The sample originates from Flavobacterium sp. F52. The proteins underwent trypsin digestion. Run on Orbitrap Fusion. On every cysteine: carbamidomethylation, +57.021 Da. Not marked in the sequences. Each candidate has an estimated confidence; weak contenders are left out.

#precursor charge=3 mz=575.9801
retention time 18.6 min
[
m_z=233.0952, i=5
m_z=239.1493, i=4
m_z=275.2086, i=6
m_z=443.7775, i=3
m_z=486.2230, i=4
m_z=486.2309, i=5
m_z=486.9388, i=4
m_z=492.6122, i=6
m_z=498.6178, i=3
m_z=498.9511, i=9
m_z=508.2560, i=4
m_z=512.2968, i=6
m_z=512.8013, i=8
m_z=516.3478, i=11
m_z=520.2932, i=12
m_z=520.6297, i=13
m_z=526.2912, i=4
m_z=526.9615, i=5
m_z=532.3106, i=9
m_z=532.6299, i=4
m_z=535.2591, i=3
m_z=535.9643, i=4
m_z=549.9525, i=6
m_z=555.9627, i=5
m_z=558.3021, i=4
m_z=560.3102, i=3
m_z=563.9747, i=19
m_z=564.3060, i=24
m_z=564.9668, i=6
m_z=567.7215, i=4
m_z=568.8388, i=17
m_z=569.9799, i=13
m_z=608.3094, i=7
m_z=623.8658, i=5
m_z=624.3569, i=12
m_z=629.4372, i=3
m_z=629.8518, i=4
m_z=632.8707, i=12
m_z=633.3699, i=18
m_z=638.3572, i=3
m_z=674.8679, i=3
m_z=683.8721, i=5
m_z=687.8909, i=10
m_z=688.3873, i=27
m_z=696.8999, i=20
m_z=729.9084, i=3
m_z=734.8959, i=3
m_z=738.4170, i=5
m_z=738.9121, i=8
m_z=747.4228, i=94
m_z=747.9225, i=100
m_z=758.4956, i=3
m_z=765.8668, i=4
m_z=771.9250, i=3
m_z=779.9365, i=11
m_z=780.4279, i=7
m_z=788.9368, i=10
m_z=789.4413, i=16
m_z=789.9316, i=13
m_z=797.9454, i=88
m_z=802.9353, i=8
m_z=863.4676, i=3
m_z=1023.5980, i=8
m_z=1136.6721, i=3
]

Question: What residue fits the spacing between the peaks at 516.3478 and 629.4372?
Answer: That is a gap of 113.0894, so it matches leucine or isoleucine (L/I) (residue mass 113.0841).

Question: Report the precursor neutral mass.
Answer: Multiplying (m/z − 1.00728) by 3 gives a neutral mass of 1724.918 Da.

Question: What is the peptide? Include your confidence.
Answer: MTTQQLHEQILQKK, firm

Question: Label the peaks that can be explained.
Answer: 747.92 [y12 2+ 13C], 747.42 [y12 2+], 797.95 [y13 2+], 688.39 [y11-NH3 2+], 696.90 [y11 2+], 633.37 [y10 2+ 13C], 568.84 [y9 2+], 789.44 [y13-NH3 2+], 569.98 [prec-H2O 3+], 624.36 [y10-NH3 2+], 632.87 [y10 2+], 516.35 [y4], 788.94 [y13-H2O 2+], 687.89 [y11-H2O 2+], 1023.60 [y8], 738.91 [y12-NH3 2+], 512.80 [y8 2+ 13C], 512.30 [y8 2+], 275.21 [y2], 738.42 [y12-H2O 2+], 233.10 [b2], 623.87 [y10-H2O 2+], 1136.67 [y9], 498.62 [y12 3+], 443.78 [y7 2+], 629.44 [y5], 863.47 [prec 2+]